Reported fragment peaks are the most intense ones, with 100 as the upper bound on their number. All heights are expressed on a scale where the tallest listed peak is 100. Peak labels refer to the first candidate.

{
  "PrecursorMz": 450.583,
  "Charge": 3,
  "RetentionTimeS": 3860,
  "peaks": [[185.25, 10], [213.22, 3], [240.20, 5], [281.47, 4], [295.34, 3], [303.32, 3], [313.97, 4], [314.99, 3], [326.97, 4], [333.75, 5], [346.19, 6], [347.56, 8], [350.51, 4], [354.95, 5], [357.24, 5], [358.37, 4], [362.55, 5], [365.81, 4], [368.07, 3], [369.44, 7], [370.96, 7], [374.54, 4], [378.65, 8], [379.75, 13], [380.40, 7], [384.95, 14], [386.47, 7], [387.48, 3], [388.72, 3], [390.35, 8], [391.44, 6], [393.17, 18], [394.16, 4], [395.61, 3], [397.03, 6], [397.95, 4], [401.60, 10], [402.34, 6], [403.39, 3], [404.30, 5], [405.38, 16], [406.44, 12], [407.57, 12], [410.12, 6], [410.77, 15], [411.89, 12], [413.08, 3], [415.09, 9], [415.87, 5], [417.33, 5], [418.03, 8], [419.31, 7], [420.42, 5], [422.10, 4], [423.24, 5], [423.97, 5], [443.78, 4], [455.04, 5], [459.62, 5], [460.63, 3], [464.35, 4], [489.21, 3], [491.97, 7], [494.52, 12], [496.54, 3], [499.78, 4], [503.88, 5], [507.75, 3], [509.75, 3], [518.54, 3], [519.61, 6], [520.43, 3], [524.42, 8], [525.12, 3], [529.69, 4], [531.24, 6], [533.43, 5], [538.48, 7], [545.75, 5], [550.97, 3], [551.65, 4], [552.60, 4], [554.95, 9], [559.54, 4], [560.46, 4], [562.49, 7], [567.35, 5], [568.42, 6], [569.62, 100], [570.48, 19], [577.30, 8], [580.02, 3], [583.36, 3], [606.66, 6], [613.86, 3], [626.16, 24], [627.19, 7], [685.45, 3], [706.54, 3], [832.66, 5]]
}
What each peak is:
a2 185.25
b2 213.22
y3 405.38
y10²⁺ 569.62
y11²⁺ 626.16
Candidate: VLGRYGDAIMVR, leaning, 80%

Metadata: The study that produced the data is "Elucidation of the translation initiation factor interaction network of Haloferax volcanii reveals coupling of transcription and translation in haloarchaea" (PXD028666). This one is from Haloferax volcanii. The sample: material: cytoplasmic extract, nickel affinity eluate; extract: His6-tag co-affinity isolation, tryptic digest. Protease for the digest: trypsin. Fragmentation by CID; spectra measured on LTQ Orbitrap Velos. MS2 resolution: low (0.5 m/z tolerance).